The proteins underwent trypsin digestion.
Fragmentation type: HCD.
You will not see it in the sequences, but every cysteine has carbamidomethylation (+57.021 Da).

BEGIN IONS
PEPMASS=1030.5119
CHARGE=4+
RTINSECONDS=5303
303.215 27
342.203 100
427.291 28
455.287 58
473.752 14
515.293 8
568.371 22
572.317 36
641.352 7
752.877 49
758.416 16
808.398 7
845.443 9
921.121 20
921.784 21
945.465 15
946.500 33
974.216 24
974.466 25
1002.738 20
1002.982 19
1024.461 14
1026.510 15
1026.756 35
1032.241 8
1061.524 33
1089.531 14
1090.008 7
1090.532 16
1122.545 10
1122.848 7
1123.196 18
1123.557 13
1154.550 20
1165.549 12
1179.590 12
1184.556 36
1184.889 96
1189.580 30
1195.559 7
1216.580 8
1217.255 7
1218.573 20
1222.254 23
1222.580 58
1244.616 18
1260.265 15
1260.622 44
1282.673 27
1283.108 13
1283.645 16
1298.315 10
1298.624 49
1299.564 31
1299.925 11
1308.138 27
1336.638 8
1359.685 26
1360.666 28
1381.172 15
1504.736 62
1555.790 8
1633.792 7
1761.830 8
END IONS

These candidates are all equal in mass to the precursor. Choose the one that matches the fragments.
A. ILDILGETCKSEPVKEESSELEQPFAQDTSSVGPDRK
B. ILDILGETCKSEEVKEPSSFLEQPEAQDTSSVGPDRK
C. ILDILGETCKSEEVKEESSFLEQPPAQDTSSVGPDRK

A, sequence ILDILGETCKSEPVKEESSELEQPFAQDTSSVGPDRK. Tally of matched b and y ions: 26 for A, 19 for B and 18 for C.

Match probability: 99%
What each peak is: {"303.215": "y2 +RK", "515.293": "y4 +PD", "572.317": "y5 +G", "758.416": "y7 +SV", "845.443": "y8 +S", "946.500": "y9 +T", "473.752": "y9++", "1061.524": "y10 +D", "1189.580": "y11 +Q", "1260.622": "y12 +A", "1504.736": "y14 +PF", "752.877": "y14++", "1761.830": "y16 +EQ", "1089.531": "y20++", "1218.573": "y22++ +EE", "1122.545": "y30+++", "1165.549": "y31+++ +E", "1184.556": "y32+++ +G", "1222.254": "y33+++ +L", "342.203": "b3 +ILD", "455.287": "b4 +I", "568.371": "b5 +L", "1359.685": "b12", "1555.790": "b14 +PV", "1179.590": "b21++", "1308.138": "b23++ +EQ", "808.398": "y15-NH3++", "427.291": "a4", "1184.889": "y32+++ iso1", "1222.580": "y33+++ iso1"}